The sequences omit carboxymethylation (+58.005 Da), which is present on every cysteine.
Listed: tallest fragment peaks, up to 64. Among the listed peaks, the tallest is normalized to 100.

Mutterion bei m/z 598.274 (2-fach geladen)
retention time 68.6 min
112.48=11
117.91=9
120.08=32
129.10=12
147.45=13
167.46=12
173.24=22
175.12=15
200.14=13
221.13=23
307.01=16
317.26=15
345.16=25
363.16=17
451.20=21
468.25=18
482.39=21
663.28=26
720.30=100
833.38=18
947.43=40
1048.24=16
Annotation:
mz,ion
720.30,y6
947.43,y8
120.08,immonium F
663.28,y5
345.16,b3-H2O
221.13,a2
451.20,y3
833.38,y7
363.16,b3
175.12,y1
Interpretation: FTNIGPDT[+27.9949]M[+15.9949]R, 0.80; alternatively FTNIGP[+15.9949]DT[+27.9949]MR, 0.10
Neutral mass: 1194.533 Da

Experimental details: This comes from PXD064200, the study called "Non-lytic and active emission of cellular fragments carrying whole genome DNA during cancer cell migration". Species of origin: Mus musculus. EV proteins from 200 ml conditioned medium; 20 µg in-gel stacking, DTT reduction, alkylation, trypsin; C18 nanoLC 3 h gradient; Orbitrap Fusion DDA, MS1 120k, HCD 15k, top speed. Digest: trypsin. The measurements were made on Orbitrap Fusion.